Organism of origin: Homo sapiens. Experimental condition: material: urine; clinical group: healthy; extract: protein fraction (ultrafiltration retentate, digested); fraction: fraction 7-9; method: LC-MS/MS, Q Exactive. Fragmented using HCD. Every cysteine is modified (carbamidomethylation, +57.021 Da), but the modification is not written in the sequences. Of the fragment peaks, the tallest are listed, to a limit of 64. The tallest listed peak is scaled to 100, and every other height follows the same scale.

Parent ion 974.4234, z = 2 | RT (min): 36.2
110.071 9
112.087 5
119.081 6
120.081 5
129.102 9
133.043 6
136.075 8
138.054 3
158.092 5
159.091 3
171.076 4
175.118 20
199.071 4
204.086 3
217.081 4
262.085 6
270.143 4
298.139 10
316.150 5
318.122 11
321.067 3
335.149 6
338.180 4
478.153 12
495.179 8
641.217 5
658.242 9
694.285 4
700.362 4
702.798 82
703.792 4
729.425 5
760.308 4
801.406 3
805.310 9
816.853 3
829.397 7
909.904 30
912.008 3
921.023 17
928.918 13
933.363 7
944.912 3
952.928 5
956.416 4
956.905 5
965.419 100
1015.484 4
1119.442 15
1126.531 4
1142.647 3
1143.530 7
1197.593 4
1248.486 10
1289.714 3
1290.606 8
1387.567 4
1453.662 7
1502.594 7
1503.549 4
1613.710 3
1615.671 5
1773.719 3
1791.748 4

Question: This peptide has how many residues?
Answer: 14 residues.

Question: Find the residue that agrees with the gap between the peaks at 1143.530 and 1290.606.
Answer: A difference of 147.076 is observed; it matches phenylalanine (F), residue mass 147.068.

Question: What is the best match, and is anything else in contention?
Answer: ESVLDREWQFYCCR 99%

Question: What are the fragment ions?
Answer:
precursor-H2O²⁺	965.419
y_9²⁺	702.798
y_13²⁺	909.904
y_1	175.118
y_7	1119.442
y_3-NH3	478.153
y_2-NH3	318.122
b_3-H2O	298.139
y_8	1248.486
y_5	805.310
y_4	658.242
y_3	495.179
imm Y	136.075
b_10	1290.606
y_6	933.363
b_9	1143.530
b_11	1453.662
y_10-NH3	1502.594
b_7	829.397
imm C(cam)	133.043
y_2	335.149
b_3	316.150
y_4-NH3	641.217
y_1-NH3	158.092
y_11-NH3	1615.671
imm F	120.081
imm R-NH3	112.087
b_6	700.362
b_2	217.081
b_2-H2O	199.071
b_8	1015.484
y_9-NH3²⁺	694.285
y_10²⁺	760.308
y_9-NH3	1387.567
y_11²⁺	816.853
b_13	1773.719
a_7	801.406
imm W	159.091
int CC	321.067
b_12	1613.710

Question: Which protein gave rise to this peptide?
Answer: Dermatopontin (DPT, Q07507), residues 121 to 134.

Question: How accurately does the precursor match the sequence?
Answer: The computed m/z is 974.4275; the error is therefore -4.2 ppm.

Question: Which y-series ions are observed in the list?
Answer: y1, y2, y3, y4, y5, y6, y7, y8, y9, y10, y11 and y13.